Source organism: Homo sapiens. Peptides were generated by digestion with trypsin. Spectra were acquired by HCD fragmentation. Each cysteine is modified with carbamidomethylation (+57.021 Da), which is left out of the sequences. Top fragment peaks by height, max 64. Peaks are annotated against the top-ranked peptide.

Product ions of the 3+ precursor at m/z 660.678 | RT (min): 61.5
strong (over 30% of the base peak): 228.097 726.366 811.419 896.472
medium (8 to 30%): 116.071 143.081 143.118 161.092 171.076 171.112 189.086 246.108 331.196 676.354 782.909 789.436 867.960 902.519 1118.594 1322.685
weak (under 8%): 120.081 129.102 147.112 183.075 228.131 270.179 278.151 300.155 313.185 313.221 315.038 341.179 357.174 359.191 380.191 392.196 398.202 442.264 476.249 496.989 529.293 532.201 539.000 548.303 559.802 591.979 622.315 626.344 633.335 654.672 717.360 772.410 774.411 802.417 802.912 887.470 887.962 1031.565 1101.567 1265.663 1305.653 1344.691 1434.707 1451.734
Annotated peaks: 147.112: y1, 278.151: y2, 392.196: y3, 676.354: y5, 789.436: y6, 902.519: y7, 1031.565: y8, 1118.594: y9, 559.802: y9++, 1265.663: y10, 633.335: y10++, 1322.685: y11, 1451.734: y12, 726.366: y12++, 782.909: y13++, 811.419: y14++, 867.960: y15++, 896.472: y16++, 189.086: b2, 246.108: b3, 359.191: b4, 529.293: b6, 129.102: y1-H2O, 772.410: y6-NH3, 1101.567: y9-NH3, 1305.653: y11-NH3, 1434.707: y12-NH3, 717.360: y12-H2O++, 802.417: y14-H2O++, 802.912: y14-NH3++, 887.470: y16-H2O++, 887.962: y16-NH3++, 171.076: b2-H2O, 228.097: b3-H2O, 341.179: b4-H2O, 398.202: b5-H2O, 161.092: a2, 331.196: a4, 654.672: parent-H2O+++, 143.118: int. GI-CO, 171.112: int. GI, 300.155: int. GIE, 357.174: int. GIEG, 120.081: immonium F
Putative peptide: STGIGIEGFSELIQRNMK
Confidence in the match: very strong, 99%
Modified residues: none
Chemical formula: C85H142N24O28S
Share of listed intensity explained: 86%
Protein: Polyunsaturated fatty acid lipoxygenase ALOX15B (ALOX15B, O15296)
Protein positions: 430-447
Taxon: Homo sapiens
Neutral mass: 1979.012 Da
Order taken from the database: S1-T2, Q14-R15